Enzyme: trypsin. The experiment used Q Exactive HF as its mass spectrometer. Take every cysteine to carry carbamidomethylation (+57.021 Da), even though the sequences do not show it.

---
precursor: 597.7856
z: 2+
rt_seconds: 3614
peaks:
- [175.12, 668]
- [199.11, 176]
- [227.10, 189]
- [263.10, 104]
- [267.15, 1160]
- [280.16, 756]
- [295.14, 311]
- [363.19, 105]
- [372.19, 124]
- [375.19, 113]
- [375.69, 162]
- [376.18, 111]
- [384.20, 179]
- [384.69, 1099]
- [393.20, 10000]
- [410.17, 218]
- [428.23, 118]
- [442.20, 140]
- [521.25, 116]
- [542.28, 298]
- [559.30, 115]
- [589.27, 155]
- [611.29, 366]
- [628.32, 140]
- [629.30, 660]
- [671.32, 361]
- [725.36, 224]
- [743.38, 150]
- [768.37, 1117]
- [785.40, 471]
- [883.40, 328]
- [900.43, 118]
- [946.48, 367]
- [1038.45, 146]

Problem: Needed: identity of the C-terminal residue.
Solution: R, that is, arginine.

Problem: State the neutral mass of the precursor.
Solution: In daltons, 1193.557, from (m/z − 1.00728) × 2.

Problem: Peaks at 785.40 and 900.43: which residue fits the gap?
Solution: The step is 115.03; aspartate (D) has residue mass 115.03 and matches it.

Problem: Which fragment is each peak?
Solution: 175.12 (y1); 559.30 (y4); 280.16 (y4^2+); 785.40 (y6); 393.20 (y6^2+); 900.43 (y7); 295.14 (b2); 410.17 (b3); 428.23 (y3-17); 542.28 (y4-17); 671.32 (y5-17); 768.37 (y6-17); 384.20 (y6-18^2+); 384.69 (y6-17^2+); 883.40 (y7-17); 442.20 (y7-17^2+); 267.15 (a2); 589.27 (precursor-17^2+); 199.11 (internal PE-28); 227.10 (internal PE); 263.10 (internal FD); 611.29 (internal PENNR)

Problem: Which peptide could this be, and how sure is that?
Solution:
* FFDPENNRR 95%

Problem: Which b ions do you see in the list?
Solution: b2 and b3.

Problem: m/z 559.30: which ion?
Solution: m/z 559.30 is due to y4, that is, the last 4 residues (NNRR), charge 1+.

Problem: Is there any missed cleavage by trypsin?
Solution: 1 found, after R8.